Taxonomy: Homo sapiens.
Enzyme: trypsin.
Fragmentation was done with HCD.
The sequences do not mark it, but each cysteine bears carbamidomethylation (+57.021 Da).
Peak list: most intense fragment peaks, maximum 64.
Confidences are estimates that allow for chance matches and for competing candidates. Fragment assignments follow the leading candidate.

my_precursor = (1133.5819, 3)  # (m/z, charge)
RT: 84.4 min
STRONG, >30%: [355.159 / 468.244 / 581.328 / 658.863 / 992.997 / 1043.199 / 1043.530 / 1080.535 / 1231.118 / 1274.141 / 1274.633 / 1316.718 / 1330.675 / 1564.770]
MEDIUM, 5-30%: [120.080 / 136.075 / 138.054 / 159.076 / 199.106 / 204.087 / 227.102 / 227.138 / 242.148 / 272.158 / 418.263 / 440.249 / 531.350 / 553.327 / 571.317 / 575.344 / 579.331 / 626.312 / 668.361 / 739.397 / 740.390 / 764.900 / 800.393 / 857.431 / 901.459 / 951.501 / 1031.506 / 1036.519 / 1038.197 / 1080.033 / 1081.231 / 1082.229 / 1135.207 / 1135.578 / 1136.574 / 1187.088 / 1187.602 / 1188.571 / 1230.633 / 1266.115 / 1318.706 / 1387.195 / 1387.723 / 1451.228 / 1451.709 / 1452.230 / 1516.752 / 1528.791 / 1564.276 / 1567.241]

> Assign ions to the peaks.
y4 418.263, y5 531.350, y12 1316.718, y12(2+) 658.863, y14 1528.791, y14(2+) 764.900, y16(2+) 857.431, y19(2+) 992.997, y20(2+) 1036.519, y21(2+) 1080.033, y22(2+) 1136.574, y23(2+) 1187.088, y24(2+) 1230.633, y25(2+) 1274.141, y26(2+) 1330.675, y27(2+) 1387.195, y28(2+) 1451.228, y30(2+) 1564.276, y30(3+) 1043.199, b2 159.076, b3 272.158, b6 626.312, b7 739.397, internal PEQ 355.159, internal IPEQ 468.244, internal PEQII 581.328, internal PEQIIS 668.361, y30(3+)+i 1043.530, y21(2+)+i 1080.535, y25(2+)+i 1274.633, y30(2+)+i 1564.770

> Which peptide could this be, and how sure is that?
SAIPEQIISSTLSSPSSNAPDPCAKETVLSALK, very high